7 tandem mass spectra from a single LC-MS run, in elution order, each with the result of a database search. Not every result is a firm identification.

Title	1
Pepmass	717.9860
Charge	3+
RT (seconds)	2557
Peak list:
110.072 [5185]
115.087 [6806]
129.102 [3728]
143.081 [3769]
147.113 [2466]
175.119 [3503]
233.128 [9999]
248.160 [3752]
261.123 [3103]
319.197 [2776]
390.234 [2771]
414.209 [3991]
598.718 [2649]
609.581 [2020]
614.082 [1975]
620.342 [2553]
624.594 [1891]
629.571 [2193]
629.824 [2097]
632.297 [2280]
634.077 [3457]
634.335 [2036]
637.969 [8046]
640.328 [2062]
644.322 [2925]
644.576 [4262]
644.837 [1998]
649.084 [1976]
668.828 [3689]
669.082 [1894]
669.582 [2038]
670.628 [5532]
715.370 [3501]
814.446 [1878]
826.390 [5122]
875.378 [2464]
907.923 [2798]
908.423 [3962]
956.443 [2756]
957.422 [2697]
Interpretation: AAPYGHSRSS(+79.97)EDVSTHAATK
Certainty: 0.30
Other possibilities: AAPYGHS(+79.97)RSSEDVSTHAATK, probability 0.30; AAPYGHSRS(+79.97)SEDVSTHAATK, probability 0.30
The site of the modification is ambiguous.
Explained peaks, taking the likeliest candidate: y1 = 147.113; y2 = 248.160; y3 = 319.197; y4 = 390.234; y7 = 715.370; y8 = 814.446; y16(2+) = 875.378; y18(3+) = 670.628; b2 = 143.081; y1-H2O = 129.102; y16-H3PO4(2+) = 826.390; y17-H3PO4(2+) = 907.923; y18-H3PO4(2+) = 956.443; a2 = 115.087; immonium H = 110.072; y17-H3PO4(2+) M+1 = 908.423

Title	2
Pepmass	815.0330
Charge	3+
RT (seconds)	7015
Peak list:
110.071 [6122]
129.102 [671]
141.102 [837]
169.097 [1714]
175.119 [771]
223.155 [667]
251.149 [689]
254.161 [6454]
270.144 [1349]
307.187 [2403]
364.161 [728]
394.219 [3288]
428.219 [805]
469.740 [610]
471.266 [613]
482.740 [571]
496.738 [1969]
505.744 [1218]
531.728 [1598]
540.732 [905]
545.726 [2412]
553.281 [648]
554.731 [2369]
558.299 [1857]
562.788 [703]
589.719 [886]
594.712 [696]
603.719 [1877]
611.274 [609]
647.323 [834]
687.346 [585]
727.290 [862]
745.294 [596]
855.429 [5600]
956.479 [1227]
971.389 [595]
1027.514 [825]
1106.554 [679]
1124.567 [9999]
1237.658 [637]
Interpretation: RPAS(+79.97)PSS(+79.97)PEHLPATPAESPAQR
Certainty: 0.70
Other possibilities: RPAS(+79.97)PS(+79.97)SPEHLPATPAESPAQR, probability 0.20; RPASPS(+79.97)S(+79.97)PEHLPATPAESPAQR, probability 0.05
The site of the modification is ambiguous.
Explained peaks, taking the likeliest candidate: y1 = 175.119; y4 = 471.266; y5 = 558.299; y6 = 687.346; y8 = 855.429; y8(2+) = 428.219; y9 = 956.479; y10 = 1027.514; y11 = 1124.567; y11(2+) = 562.788; y12 = 1237.658; b2 = 254.161; b10(2+) = 603.719; y9-H2O(2+) = 469.740; y10-NH3(2+) = 505.744; y11-H2O = 1106.554; b3-H2O = 307.187; b4-H3PO4 = 394.219; b7-H3PO4 = 745.294; b9-H3PO4 = 971.389; b10-H3PO4(2+) = 554.731; b10-H2O(2+) = 594.712; b11-H3PO4(2+) = 611.274; internal-PA-CO = 141.102; internal-PA = 169.097; internal-HL-CO = 223.155; internal-HL = 251.149; internal-PAT = 270.144; internal-PEH = 364.161; immonium H = 110.071

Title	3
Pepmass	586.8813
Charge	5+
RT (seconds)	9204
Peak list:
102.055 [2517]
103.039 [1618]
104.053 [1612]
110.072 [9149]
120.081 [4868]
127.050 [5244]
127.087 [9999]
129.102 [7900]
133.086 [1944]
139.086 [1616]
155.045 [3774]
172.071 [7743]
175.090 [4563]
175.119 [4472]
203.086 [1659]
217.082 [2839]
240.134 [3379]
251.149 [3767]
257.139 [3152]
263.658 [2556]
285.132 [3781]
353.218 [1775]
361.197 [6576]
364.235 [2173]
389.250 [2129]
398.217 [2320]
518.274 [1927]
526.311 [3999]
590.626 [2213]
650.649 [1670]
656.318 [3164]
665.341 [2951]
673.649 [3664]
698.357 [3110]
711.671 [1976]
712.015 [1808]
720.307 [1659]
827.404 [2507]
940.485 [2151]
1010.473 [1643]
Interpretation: GNLLHFPSS(+79.97)QGEEEKEKLEGDHTIR
Certainty: 0.50
Other possibilities: GNLLHFPS(+79.97)SQGEEEKEKLEGDHTIR, probability 0.40
The site of the modification is ambiguous.
Explained peaks, taking the likeliest candidate: y1 = 175.119; y3 = 389.250; y4 = 526.311; y4(2+) = 263.658; y6 = 698.357; y7 = 827.404; y8 = 940.485; y15(3+) = 590.626; b2 = 172.071; b2-NH3 = 155.045; b5-NH3 = 518.274; b6-NH3 = 665.341; internal-LLH = 364.235; internal-LHF = 398.217; immonium E = 102.055; immonium H = 110.072; immonium F = 120.081

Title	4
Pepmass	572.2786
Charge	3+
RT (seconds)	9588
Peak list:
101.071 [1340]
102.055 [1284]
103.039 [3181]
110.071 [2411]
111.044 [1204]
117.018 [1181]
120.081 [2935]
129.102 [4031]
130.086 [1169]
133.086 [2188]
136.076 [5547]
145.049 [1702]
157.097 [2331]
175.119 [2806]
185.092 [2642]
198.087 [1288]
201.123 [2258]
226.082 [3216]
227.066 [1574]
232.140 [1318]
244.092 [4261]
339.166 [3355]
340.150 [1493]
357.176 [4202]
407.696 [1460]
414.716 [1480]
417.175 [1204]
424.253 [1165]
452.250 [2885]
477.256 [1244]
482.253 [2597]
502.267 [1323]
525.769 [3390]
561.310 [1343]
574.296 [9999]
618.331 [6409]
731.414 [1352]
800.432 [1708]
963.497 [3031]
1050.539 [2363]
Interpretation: QDLIPSYS(+79.97)LGSNKGR
Certainty: 0.99
Mass error: +3.1 ppm | Explained intensity: 68% | Bond coverage: 7 of 14
Explained peaks: y1 = 175.119; y2 = 232.140; y5 = 561.310; y6 = 618.331; y7 = 731.414; b2 = 244.092; b3 = 357.176; y8-H3PO4 = 800.432; y9-H3PO4 = 963.497; y9-H3PO4(2+) = 482.253; y10-H3PO4 = 1050.539; y10-H3PO4(2+) = 525.769; y11-H3PO4(2+) = 574.296; b2-H2O = 226.082; b2-NH3 = 227.066; b3-H2O = 339.166; b3-NH3 = 340.150; b4-H2O = 452.250; a1 = 101.071; internal-PS-CO = 157.097; internal-PS = 185.092; immonium Y = 136.076

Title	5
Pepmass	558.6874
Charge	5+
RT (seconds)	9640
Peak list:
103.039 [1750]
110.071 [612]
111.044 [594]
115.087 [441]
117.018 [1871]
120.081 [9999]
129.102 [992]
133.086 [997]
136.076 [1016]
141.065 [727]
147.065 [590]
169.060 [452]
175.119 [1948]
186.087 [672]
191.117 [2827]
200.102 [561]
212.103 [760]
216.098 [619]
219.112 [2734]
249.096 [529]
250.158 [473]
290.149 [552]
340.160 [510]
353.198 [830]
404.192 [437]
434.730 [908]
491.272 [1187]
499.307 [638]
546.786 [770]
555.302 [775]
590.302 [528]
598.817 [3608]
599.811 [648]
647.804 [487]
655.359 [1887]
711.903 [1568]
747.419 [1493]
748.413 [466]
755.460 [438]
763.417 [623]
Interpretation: FAANPNQNKNVALLSQLYHS(+79.97)PARR
Certainty: 0.99
Mass error: +3.0 ppm | Explained intensity: 74% | Bond coverage: 6 of 23
Explained peaks: y1 = 175.119; y4 = 499.307; y4(2+) = 250.158; y10(2+) = 647.804; b2 = 219.112; b3 = 290.149; b4 = 404.192; y6-H3PO4(2+) = 353.198; y7-H3PO4(2+) = 434.730; y8-H3PO4(2+) = 491.272; y9-H3PO4(2+) = 555.302; y10-H3PO4(2+) = 598.817; y11-H3PO4(2+) = 655.359; y12-H3PO4(2+) = 711.903; y13-H3PO4(2+) = 747.419; a2 = 191.117; internal-AN = 186.087; internal-NP = 212.103; internal-SQ = 216.098; internal-PNQ = 340.160; immonium H = 110.071; immonium F = 120.081; immonium Y = 136.076

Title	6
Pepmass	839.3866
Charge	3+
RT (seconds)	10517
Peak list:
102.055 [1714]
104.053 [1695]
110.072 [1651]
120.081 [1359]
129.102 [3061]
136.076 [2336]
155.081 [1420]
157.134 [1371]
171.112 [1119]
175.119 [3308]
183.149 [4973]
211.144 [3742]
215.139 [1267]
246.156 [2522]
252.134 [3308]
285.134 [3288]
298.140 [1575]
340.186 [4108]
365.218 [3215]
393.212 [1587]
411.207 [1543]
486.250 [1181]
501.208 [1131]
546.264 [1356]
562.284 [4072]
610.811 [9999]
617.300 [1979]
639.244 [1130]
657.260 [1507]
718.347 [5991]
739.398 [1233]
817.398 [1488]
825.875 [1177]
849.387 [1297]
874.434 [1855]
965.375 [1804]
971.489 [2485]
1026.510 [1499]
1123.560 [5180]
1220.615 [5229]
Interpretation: FHDTSS(+79.97)PLMVTPPSAEAHWAVR
Certainty: 0.60
Other possibilities: FHDTS(+79.97)SPLMVTPPSAEAHWAVR, probability 0.25; anything else, probability 0.15
The site of the modification is ambiguous.
Explained peaks, taking the likeliest candidate: y1 = 175.119; y6 = 739.398; y9 = 1026.510; y10 = 1123.560; y10(2+) = 562.284; y11 = 1220.615; y11(2+) = 610.811; b2 = 285.134; b4 = 501.208; b8 = 965.375; b6-H3PO4 = 657.260; internal-AV = 171.112; internal-PL-CO = 183.149; internal-PL = 211.144; immonium E = 102.055; immonium M = 104.053; immonium H = 110.072; immonium F = 120.081

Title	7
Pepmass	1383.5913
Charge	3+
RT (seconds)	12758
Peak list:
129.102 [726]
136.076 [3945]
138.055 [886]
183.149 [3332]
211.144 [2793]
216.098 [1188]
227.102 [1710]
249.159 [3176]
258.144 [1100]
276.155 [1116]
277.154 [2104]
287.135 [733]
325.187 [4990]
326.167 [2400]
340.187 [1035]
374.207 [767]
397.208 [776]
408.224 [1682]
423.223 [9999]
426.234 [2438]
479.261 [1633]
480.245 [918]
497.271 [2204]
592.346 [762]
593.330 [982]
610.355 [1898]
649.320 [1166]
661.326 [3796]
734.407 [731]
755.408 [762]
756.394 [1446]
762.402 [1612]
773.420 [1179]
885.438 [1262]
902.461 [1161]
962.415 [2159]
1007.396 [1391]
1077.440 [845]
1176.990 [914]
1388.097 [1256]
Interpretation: YLPLNTALYEPPLDPELPALDS(+79.97)DGDS(+79.97)DDGEDGRGDEK
Certainty: 0.30
Other possibilities: YLPLNTALY(+79.97)EPPLDPELPALDSDGDS(+79.97)DDGEDGRGDEK, probability 0.15; YLPLNTALY(+79.97)EPPLDPELPALDS(+79.97)DGDSDDGEDGRGDEK, probability 0.10; anything else, probability 0.45
The site of the modification is ambiguous.
Explained peaks, taking the likeliest candidate: y2 = 276.155; y6 = 661.326; y9 = 962.415; y10 = 1077.440; b2 = 277.154; b3 = 374.207; b7 = 773.420; y1-H2O = 129.102; y2-H2O = 258.144; b7-H2O = 755.408; b7-NH3 = 756.394; a2 = 249.159; internal-NTA = 287.135; internal-PLN = 325.187; internal-PEL = 340.187; internal-PALD = 397.208; internal-PPLD = 423.223; internal-PLNT = 426.234; internal-PLNTA = 497.271; internal-PLNTAL = 610.355; internal-PPLDPE = 649.320; immonium Y = 136.076

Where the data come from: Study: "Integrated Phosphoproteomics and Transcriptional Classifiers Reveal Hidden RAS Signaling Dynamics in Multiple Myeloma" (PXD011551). Species of origin: Homo sapiens. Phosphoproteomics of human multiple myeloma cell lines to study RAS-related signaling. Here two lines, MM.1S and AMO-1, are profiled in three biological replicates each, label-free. Sample details: health: multiple myeloma; strain: AMO-1; extract: phosphopeptide enrichment (Fe3+-IMAC). Cleavage enzyme: trypsin. These are HCD spectra acquired on Q Exactive Plus.